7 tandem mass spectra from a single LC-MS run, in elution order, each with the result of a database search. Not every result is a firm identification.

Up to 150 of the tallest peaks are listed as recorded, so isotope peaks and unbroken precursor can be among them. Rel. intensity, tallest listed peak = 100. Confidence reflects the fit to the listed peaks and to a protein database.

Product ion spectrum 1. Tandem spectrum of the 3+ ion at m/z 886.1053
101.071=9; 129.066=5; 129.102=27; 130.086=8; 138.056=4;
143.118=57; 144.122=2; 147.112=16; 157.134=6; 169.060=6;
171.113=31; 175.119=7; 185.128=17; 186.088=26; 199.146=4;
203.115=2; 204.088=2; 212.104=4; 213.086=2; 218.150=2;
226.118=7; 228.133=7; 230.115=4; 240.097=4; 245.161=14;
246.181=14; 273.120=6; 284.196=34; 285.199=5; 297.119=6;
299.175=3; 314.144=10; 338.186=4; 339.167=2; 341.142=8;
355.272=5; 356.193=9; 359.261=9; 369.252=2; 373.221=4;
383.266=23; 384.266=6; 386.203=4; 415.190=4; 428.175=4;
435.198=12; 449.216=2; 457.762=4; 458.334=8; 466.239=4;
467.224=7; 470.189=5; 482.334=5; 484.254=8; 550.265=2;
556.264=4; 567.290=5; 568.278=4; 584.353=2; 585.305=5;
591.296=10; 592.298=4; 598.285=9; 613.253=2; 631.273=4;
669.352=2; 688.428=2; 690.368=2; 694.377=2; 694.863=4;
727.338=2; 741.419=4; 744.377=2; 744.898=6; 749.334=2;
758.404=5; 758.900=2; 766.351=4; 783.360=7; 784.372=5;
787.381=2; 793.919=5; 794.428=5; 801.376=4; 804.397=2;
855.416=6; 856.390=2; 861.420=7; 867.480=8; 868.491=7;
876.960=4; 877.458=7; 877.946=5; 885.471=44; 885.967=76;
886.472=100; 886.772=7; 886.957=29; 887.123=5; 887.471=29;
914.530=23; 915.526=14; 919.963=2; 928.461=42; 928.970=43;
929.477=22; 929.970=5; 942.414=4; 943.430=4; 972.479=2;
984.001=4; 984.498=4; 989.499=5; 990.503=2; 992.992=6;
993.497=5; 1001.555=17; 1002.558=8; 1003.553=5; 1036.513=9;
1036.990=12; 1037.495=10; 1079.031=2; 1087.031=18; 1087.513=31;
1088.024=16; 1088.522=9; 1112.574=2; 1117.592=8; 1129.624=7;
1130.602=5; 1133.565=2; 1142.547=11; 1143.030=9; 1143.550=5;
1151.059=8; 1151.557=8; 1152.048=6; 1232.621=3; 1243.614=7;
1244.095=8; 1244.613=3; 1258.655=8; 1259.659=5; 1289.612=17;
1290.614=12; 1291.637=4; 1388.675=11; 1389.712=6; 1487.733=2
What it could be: {"GIGQQTSEPQDEKEQSPETEVIVK": "99%"}
Labelled peaks: 147.112 = y1; 246.181 = y2; 359.261 = y3; 458.334 = y4; 688.428 = y6; 914.530 = y8; 457.762 = y8^2+; 1001.555 = y9; 1129.624 = y10; 1258.655 = y11; 758.404 = y13^2+; 928.461 = y16^2+; 992.992 = y17^2+; 1036.513 = y18^2+; 1087.031 = y19^2+; 1151.059 = y20^2+; 1243.614 = y22^2+; 171.113 = b2; 228.133 = b3; 356.193 = b4; 484.254 = b5; 585.305 = b6; 801.376 = b8; 129.102 = y1-H2O; 130.086 = y1-NH3; 1112.574 = y10-NH3; 984.001 = y17-H2O^2+; 1142.547 = y20-NH3^2+; 1291.637 = y23-NH3^2+; 338.186 = b4-H2O; 339.167 = b4-NH3; 466.239 = b5-H2O; 467.224 = b5-NH3; 567.290 = b6-H2O; 568.278 = b6-NH3; 783.360 = b8-H2O; 143.118 = a2; 186.088 = int GQ; 212.104 = int QT-H2O; 226.118 = int PQ; 230.115 = int QT; 314.144 = int GQQ; 386.203 = int KEQ; 470.189 = int EPQD; 556.264 = int PETEV; 598.285 = int PQDEK; 101.071 = immonium Q; 144.122 = a2 M+1; 758.900 = y13^2+ M+1; 915.526 = y8 M+1; 928.970 = y16^2+ M+1; 929.477 = y16^2+ M+2; 984.498 = y17-H2O^2+ M+1; 993.497 = y17^2+ M+1; 1002.558 = y9 M+1; 1003.553 = y9 M+2; 1151.557 = y20^2+ M+1; 1259.659 = y11 M+1

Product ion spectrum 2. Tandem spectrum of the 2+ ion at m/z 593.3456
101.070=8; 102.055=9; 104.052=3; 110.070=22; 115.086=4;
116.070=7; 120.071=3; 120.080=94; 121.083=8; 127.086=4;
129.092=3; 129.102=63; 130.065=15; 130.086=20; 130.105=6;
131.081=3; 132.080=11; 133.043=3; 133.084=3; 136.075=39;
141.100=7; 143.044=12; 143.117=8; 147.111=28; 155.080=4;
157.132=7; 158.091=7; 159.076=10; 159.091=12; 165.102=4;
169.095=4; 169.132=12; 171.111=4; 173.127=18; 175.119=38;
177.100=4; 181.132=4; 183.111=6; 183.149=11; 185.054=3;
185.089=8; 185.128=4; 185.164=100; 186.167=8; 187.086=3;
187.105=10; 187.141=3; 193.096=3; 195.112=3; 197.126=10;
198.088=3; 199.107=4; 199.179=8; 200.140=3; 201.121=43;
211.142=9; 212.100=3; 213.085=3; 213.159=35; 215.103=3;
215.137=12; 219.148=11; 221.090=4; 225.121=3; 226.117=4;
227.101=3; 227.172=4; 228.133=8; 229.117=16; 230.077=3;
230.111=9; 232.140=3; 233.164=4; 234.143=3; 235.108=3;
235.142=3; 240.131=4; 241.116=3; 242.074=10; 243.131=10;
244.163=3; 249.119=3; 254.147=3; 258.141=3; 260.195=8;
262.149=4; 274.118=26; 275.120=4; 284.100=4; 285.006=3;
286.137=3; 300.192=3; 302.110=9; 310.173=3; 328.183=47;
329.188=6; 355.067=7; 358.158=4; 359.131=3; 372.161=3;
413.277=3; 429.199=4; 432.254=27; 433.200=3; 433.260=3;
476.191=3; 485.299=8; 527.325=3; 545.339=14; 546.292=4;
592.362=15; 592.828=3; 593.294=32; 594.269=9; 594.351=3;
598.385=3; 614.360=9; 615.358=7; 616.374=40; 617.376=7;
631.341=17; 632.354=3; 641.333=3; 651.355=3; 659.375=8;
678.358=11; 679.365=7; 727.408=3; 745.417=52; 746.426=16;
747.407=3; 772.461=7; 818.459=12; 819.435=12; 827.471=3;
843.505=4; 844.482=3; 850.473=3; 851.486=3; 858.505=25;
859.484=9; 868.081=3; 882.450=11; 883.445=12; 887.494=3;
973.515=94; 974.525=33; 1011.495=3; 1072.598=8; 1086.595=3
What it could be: {"LVDIEALGLSR": "99%"}
Labelled peaks: 175.119 = y1; 262.149 = y2; 432.254 = y4; 545.339 = y5; 616.374 = y6; 745.417 = y7; 858.505 = y8; 973.515 = y9; 1072.598 = y10; 213.159 = b2; 328.183 = b3; 158.091 = y1-NH3; 527.325 = y5-H2O; 727.408 = y7-H2O; 310.173 = b3-H2O; 185.164 = a2; 300.192 = a3; 358.158 = int DIE; 429.199 = int DIEA; 102.055 = immonium E; 186.167 = a2 M+1; 329.188 = b3 M+1; 433.260 = y4 M+1; 617.376 = y6 M+1; 746.426 = y7 M+1; 974.525 = y9 M+1

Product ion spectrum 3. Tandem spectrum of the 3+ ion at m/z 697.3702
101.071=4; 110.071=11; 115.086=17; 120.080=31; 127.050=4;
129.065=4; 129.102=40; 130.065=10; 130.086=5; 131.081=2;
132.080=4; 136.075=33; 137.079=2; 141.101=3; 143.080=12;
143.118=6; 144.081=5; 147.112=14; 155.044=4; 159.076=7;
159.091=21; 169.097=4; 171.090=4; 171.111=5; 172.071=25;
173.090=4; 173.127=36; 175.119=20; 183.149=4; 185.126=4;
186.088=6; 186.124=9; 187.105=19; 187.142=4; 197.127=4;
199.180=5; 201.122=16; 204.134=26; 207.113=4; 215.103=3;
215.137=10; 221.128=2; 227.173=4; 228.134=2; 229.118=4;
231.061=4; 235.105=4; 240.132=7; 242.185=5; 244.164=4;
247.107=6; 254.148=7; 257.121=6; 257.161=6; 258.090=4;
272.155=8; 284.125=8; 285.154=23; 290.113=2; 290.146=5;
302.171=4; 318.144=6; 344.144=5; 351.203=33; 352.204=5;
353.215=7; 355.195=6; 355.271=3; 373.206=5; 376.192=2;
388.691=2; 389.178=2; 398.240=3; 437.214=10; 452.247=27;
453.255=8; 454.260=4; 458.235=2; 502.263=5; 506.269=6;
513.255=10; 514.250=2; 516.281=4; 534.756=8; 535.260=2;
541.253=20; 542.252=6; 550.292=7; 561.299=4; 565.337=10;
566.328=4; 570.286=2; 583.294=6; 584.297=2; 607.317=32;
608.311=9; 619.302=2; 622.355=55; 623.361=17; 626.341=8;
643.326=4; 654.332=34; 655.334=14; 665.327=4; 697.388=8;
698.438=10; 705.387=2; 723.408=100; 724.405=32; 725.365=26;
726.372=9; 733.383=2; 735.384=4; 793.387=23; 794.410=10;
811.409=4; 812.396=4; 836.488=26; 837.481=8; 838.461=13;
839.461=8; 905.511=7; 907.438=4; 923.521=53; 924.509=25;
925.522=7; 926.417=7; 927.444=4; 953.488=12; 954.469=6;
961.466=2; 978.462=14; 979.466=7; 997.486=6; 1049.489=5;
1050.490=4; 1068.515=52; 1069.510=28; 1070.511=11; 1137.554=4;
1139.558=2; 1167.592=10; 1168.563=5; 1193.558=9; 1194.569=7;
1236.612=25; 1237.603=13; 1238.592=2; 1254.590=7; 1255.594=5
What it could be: {"AANFHIALDDVSITGLTFGK": "99%"}
Labelled peaks: 147.112 = y1; 204.134 = y2; 351.203 = y3; 452.247 = y4; 565.337 = y5; 622.355 = y6; 723.408 = y7; 836.488 = y8; 923.521 = y9; 143.080 = b2; 257.121 = b3; 541.253 = b5; 654.332 = b6; 725.365 = b7; 838.461 = b8; 953.488 = b9; 1068.515 = b10; 534.756 = b10^2+; 1167.592 = b11; 1254.590 = b12; 129.102 = y1-H2O; 130.086 = y1-NH3; 186.124 = y2-H2O; 187.105 = y2-NH3; 705.387 = y7-H2O; 905.511 = y9-H2O; 1236.612 = b12-H2O; 619.302 = b12-NH3^2+; 811.409 = b16-NH3^2+; 115.086 = a2; 513.255 = a5; 626.341 = a6; 131.081 = int TG-CO; 143.118 = int GL-CO; 159.076 = int TG; 171.111 = int GL; 173.127 = int SI-CO; 186.088 = int AN; 201.122 = int SI; 215.103 = int DV; 229.118 = int LD; 231.061 = int DD; 302.171 = int SIT; 344.144 = int LDD; 373.206 = int TGLT; 110.071 = immonium H; 120.080 = immonium F; 352.204 = y3 M+1; 453.255 = y4 M+1; 454.260 = y4 M+2; 535.260 = b10^2+ M+1; 542.252 = b5 M+1; 623.361 = y6 M+1; 655.334 = b6 M+1; 724.405 = y7 M+1; 726.372 = b7 M+1; 839.461 = b8 M+1; 1069.510 = b10 M+1; 1070.511 = b10 M+2; 1255.594 = b12 M+1
Another precursor seems to contribute: GNLLYTAYGSAGQWGLFDR, 3+, precursor 697.01. Ions: 172.071 = b2; 175.119 = y1; 285.154 = b3; 290.146 = y2; 398.240 = b4; 437.214 = y3; 561.299 = b5; 607.317 = y5; 733.383 = b7; 1168.563 = b12

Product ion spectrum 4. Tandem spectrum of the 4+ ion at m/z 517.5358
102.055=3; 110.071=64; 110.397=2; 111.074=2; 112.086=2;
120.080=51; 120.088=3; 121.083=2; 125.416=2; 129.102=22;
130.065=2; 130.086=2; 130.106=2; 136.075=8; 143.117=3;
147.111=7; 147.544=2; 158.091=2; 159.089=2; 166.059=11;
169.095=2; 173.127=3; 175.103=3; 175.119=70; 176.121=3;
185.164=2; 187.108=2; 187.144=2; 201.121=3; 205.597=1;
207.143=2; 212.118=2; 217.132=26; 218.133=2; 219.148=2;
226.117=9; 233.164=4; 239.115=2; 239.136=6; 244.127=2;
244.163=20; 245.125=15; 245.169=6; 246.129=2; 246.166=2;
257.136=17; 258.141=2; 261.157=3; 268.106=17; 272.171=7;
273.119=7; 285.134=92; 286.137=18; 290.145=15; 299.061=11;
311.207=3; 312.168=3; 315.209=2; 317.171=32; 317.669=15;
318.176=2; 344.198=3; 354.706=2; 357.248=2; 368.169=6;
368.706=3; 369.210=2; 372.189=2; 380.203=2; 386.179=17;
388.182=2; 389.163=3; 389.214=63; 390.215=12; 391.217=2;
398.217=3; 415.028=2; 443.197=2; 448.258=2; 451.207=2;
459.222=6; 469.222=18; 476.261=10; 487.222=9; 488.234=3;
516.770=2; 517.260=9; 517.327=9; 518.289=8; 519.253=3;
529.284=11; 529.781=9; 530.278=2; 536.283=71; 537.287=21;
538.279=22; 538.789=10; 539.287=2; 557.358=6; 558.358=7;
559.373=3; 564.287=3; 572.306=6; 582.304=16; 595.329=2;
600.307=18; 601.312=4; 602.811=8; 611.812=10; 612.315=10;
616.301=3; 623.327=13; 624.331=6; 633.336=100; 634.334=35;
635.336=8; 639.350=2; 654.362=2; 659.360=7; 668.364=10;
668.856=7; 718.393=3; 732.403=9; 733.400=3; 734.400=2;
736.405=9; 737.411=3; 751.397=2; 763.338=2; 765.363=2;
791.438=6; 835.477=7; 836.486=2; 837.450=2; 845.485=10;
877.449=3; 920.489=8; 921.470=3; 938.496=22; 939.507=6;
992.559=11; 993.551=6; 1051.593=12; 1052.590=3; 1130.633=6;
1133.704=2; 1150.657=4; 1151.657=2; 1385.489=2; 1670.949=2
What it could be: {"FHTTLPAGIHFLVPFVDR": "99%"}
Labelled peaks: 175.119 = y1; 290.145 = y2; 389.214 = y3; 536.283 = y4; 633.336 = y5; 317.171 = y5^2+; 732.403 = y6; 845.485 = y7; 992.559 = y8; 285.134 = b2; 386.179 = b3; 487.222 = b4; 600.307 = b5; 938.496 = b9; 538.279 = b10^2+; 611.812 = b11^2+; 668.364 = b12^2+; 158.091 = y1-NH3; 273.119 = y2-NH3; 372.189 = y3-NH3; 519.253 = y4-NH3; 616.301 = y5-NH3; 368.169 = b3-H2O; 469.222 = b4-H2O; 582.304 = b5-H2O; 920.489 = b9-H2O; 529.284 = b10-H2O^2+; 602.811 = b11-H2O^2+; 659.360 = b12-H2O^2+; 257.136 = a2; 169.095 = int PA; 226.117 = int PAG; 233.164 = int FL-CO; 239.115 = int HT; 261.157 = int FL; 344.198 = int VPF; 398.217 = int IHF; 459.222 = int PFVD; 476.261 = int PAGIH; 623.327 = int PAGIHF; 110.071 = immonium H; 112.086 = immonium R-NH3; 120.080 = immonium F; 111.074 = immonium H M+1; 121.083 = immonium F M+1; 176.121 = y1 M+1; 258.141 = a2 M+1; 286.137 = b2 M+1; 390.215 = y3 M+1; 391.217 = y3 M+2; 529.781 = b10-H2O^2+ M+1; 530.278 = b10-H2O^2+ M+2; 537.287 = y4 M+1; 601.312 = b5 M+1; 612.315 = b11^2+ M+1; 624.331 = int PAGIHF M+1; 634.334 = y5 M+1; 635.336 = y5 M+2; 733.400 = y6 M+1; 734.400 = y6 M+2; 939.507 = b9 M+1

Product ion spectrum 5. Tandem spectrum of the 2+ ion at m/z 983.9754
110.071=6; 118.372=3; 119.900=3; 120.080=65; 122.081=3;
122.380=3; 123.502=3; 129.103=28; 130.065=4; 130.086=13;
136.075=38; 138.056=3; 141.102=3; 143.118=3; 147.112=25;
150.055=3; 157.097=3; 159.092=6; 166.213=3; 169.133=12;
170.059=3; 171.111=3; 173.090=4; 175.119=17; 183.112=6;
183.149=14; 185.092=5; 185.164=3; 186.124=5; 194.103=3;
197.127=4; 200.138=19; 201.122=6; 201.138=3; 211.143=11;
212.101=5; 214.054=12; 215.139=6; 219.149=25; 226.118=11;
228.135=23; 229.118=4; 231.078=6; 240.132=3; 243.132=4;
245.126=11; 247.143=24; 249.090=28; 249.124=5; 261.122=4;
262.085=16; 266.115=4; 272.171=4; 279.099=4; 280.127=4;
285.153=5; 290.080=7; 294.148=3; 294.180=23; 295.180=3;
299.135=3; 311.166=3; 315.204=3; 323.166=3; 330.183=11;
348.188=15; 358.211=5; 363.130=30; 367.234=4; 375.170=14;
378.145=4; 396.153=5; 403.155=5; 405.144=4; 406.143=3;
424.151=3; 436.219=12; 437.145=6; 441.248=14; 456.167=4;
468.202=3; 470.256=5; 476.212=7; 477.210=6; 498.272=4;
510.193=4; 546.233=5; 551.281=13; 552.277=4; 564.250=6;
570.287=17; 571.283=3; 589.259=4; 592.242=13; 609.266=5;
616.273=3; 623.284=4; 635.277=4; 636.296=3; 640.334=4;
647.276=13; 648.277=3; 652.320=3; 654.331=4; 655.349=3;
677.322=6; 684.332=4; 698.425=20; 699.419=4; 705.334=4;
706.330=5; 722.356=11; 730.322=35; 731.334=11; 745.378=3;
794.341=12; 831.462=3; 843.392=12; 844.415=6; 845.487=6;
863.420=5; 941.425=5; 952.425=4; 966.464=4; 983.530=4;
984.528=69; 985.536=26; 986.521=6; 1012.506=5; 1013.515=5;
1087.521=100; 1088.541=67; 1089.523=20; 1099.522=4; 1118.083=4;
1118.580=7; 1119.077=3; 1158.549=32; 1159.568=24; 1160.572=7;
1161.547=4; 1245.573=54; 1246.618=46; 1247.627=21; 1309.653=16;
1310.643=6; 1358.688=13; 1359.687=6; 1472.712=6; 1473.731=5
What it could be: {"VFTM[+15.9949]NLSAPFIC[+57.0215]EFFK": "99%"}
Labelled peaks: 147.112 = y1; 294.180 = y2; 441.248 = y3; 570.287 = y4; 730.322 = y5; 843.392 = y6; 1087.521 = y8; 1158.549 = y9; 1245.573 = y10; 1358.688 = y11; 1472.712 = y12; 247.143 = b2; 348.188 = b3; 609.266 = b5; 722.356 = b6; 129.103 = y1-H2O; 130.086 = y1-NH3; 552.277 = y4-H2O; 330.183 = b3-H2O; 477.210 = b4-H2O; 592.242 = b5-NH3; 705.334 = b6-NH3; 745.378 = b7-CH4SO; 219.149 = a2; 183.112 = int LS-H2O; 200.138 = int NL-CO; 201.122 = int LS; 228.135 = int NL; 231.078 = int TM[+15.9949]-H2O; 245.126 = int PF; 249.090 = int TM[+15.9949]; 249.124 = int FT; 262.085 = int M[+15.9949]N; 290.080 = int C[+57.0215]E; 358.211 = int PFI; 363.130 = int TM[+15.9949]N; 375.170 = int M[+15.9949]NL; 437.145 = int C[+57.0215]EF; 476.212 = int TM[+15.9949]NL; 120.080 = immonium F; 1359.687 = y11 M+1

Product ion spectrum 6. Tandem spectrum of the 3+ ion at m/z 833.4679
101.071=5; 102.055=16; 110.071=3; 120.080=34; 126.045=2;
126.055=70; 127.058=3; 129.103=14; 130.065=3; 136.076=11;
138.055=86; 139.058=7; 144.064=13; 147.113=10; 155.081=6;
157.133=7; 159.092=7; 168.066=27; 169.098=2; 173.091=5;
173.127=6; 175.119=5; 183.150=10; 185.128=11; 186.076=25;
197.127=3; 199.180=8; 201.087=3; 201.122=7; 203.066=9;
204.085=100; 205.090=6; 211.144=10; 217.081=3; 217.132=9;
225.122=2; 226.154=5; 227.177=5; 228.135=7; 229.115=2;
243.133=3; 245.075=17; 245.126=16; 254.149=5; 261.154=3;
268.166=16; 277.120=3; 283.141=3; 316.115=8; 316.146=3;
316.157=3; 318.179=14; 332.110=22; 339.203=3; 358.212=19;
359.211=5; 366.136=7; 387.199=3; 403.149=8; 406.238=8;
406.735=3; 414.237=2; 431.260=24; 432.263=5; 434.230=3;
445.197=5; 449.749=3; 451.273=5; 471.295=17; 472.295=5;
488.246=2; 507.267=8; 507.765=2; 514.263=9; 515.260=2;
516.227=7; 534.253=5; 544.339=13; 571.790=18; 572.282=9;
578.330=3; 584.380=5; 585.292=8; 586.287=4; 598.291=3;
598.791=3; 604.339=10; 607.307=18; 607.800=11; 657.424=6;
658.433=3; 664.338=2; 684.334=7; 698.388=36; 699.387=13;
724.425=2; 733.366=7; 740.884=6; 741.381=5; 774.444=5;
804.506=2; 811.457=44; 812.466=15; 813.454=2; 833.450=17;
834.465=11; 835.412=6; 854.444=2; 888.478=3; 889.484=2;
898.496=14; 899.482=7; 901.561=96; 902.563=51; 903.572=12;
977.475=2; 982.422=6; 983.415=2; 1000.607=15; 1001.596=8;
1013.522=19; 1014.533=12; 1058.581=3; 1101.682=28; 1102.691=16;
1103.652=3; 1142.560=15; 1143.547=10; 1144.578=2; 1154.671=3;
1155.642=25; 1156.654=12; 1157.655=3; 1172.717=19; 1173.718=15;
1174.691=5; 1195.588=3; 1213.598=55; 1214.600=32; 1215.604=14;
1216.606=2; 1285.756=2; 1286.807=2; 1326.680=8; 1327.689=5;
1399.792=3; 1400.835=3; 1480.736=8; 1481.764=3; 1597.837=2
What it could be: {"RELDALLSDEALATVPFLILGNK": "99%"}
Labelled peaks: 147.113 = y1; 261.154 = y2; 318.179 = y3; 431.260 = y4; 544.339 = y5; 657.424 = y6; 804.506 = y7; 901.561 = y8; 451.273 = y8^2+; 1000.607 = y9; 1101.682 = y10; 1172.717 = y11; 514.263 = b4; 585.292 = b5; 698.388 = b6; 811.457 = b7; 406.238 = b7^2+; 898.496 = b8; 449.749 = b8^2+; 1013.522 = b9; 507.267 = b9^2+; 1142.560 = b10; 571.790 = b10^2+; 1213.598 = b11; 607.307 = b11^2+; 1326.680 = b12; 1597.837 = b15; 129.103 = y1-H2O; 414.237 = y4-NH3; 1154.671 = y11-H2O; 578.330 = y11-NH3^2+; 1195.588 = b11-H2O; 598.291 = b11-H2O^2+; 1480.736 = b14-H2O; 1481.764 = b14-NH3; 740.884 = b14-H2O^2+; 155.081 = int AT-H2O; 157.133 = int AL-CO; 173.091 = int AT; 173.127 = int LS-CO; 185.128 = int AL; 197.127 = int VP; 199.180 = int LL-CO; 201.087 = int EA; 201.122 = int LS; 203.066 = int SD; 217.081 = int DE-CO; 217.132 = int PF-CO; 225.122 = int EL-H2O; 227.177 = int LL; 229.115 = int LD; 243.133 = int EL; 245.075 = int DE; 245.126 = int PF; 316.115 = int DEA; 316.146 = int LSD; 332.110 = int SDE; 358.212 = int PFL; 471.295 = int PFLI; 584.380 = int PFLIL; 102.055 = immonium E; 120.080 = immonium F; 406.735 = b7^2+ M+1; 432.263 = y4 M+1; 472.295 = int PFLI M+1; 507.765 = b9^2+ M+1; 598.791 = b11-H2O^2+ M+1; 658.433 = y6 M+1; 699.387 = b6 M+1; 741.381 = b14-H2O^2+ M+1; 812.466 = b7 M+1; 902.563 = y8 M+1; 903.572 = y8 M+2; 1014.533 = b9 M+1; 1102.691 = y10 M+1; 1173.718 = y11 M+1; 1214.600 = b11 M+1; 1215.604 = b11 M+2; 1216.606 = b11 M+3; 1327.689 = b12 M+1

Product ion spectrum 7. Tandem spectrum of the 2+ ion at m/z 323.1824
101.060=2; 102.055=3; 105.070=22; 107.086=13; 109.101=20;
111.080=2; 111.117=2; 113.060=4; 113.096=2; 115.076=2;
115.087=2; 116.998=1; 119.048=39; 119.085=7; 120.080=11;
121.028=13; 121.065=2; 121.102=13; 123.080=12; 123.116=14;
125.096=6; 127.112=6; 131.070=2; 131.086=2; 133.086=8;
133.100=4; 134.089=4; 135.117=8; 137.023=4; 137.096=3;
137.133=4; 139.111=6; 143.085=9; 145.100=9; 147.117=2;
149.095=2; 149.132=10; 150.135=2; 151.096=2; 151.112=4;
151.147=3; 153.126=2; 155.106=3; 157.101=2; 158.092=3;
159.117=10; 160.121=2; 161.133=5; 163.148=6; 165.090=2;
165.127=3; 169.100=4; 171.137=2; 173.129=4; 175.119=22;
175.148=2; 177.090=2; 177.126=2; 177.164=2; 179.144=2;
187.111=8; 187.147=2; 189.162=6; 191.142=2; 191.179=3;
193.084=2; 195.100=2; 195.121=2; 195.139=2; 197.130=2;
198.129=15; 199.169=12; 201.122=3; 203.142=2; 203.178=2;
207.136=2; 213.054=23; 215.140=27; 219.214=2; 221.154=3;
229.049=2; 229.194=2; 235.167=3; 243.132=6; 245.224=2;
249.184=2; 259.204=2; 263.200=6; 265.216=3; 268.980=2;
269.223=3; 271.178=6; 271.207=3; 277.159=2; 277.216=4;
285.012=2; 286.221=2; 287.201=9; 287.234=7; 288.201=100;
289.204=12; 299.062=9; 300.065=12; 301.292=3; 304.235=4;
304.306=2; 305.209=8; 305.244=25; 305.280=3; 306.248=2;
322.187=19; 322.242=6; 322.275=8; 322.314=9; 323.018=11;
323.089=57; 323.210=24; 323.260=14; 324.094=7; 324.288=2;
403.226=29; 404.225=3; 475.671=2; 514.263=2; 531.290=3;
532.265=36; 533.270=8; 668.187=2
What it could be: {"IEAAGGK": "55%", "something else": "45%"}
Labelled peaks: 403.226 = y5; 532.265 = y6; 243.132 = b2; 187.111 = y2-NH3; 514.263 = y6-H2O; 215.140 = a2; 102.055 = immonium E; 404.225 = y5 M+1; 533.270 = y6 M+1

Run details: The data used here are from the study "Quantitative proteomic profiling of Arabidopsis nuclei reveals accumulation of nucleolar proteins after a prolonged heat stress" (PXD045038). The sample was obtained from Arabidopsis thaliana. Conditions of this sample: strain: Col-0; material: seedling nuclei; time: 15-day-old seedlings; medium: MS medium with 1% sucrose; extract: nuclear protein extract. The protease here was trypsin. Acquisition was done on Q Exactive Plus.